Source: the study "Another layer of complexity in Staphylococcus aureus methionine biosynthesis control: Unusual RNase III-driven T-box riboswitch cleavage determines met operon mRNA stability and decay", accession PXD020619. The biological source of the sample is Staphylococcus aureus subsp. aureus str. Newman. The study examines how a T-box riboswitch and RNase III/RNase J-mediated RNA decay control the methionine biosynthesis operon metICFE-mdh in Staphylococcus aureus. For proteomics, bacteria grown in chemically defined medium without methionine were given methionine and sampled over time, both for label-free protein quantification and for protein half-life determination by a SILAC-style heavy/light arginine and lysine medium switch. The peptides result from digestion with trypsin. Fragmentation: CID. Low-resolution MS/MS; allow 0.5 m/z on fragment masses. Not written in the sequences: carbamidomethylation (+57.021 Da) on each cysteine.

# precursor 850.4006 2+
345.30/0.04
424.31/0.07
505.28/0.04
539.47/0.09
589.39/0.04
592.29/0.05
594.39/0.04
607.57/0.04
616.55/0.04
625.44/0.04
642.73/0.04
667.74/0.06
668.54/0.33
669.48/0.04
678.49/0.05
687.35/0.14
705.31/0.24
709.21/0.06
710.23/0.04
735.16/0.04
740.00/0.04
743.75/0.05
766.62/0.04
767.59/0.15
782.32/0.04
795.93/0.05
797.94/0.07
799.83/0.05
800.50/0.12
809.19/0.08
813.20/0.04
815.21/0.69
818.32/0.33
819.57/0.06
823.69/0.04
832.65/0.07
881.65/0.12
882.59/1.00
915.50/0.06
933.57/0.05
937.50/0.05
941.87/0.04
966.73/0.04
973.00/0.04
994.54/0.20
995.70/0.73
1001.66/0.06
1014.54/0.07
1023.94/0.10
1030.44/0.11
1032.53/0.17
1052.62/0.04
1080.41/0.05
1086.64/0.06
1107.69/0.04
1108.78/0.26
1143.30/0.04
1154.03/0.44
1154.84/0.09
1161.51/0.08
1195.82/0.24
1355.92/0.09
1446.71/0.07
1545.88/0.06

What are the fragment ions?
345.30 -> b4, 424.31 -> y4, 505.28 -> b5, 539.47 -> y5, 592.29 -> b6, 668.54 -> y6, 669.48 -> y6 isotope, 678.49 -> y12²⁺, 687.35 -> b7-H2O, 705.31 -> b7, 767.59 -> y7, 800.50 -> b8-H2O, 818.32 -> b8, 882.59 -> y8, 915.50 -> b9-H2O, 933.57 -> b9, 995.70 -> y9, 1014.54 -> b10-H2O, 1032.53 -> b10, 1108.78 -> y10, 1161.51 -> b11, 1195.82 -> y11, 1355.92 -> y12, 1446.71 -> b14, 1545.88 -> b15

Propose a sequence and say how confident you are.
DGGDCSLIDVEDGIVK(+8) [confident]

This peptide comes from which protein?
Uncharacterized protein (NWMN_0807, A0A0H3K7R0), residues 26 to 41.

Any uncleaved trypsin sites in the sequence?
Count: 0.

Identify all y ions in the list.
y4, y5, y6, y7, y8, y9, y10, y11 and y12.